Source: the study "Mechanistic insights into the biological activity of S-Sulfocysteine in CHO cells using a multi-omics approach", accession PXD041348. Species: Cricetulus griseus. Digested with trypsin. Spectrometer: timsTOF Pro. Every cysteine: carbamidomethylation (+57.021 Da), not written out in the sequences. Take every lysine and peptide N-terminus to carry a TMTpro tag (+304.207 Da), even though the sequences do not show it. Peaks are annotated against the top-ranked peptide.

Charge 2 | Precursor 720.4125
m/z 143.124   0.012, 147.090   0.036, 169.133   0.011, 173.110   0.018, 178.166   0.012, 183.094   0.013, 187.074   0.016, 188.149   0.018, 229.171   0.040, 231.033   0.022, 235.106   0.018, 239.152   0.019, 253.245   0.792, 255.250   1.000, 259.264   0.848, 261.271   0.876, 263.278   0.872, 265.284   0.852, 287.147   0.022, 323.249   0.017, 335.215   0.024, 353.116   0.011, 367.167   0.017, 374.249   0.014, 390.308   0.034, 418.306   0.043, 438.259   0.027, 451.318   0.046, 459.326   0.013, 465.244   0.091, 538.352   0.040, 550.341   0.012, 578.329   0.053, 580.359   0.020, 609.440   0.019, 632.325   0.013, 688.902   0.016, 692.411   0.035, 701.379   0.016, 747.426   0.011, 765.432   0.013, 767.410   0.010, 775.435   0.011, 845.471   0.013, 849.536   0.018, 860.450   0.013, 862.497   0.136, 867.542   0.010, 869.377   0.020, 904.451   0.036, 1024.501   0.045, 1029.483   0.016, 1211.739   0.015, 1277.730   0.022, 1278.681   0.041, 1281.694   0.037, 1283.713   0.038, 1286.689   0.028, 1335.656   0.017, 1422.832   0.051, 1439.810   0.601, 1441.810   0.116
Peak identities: prec (1439.810); y5 (862.497); b1 (465.244); b2 (578.329); y1 (451.318); y2 (580.359); b5 (860.450); y4 (765.432); y5-NH3 (845.471); a2 (550.341); y4-H2O (747.426)
Likeliest peptide: CLPQGEK (toss-up)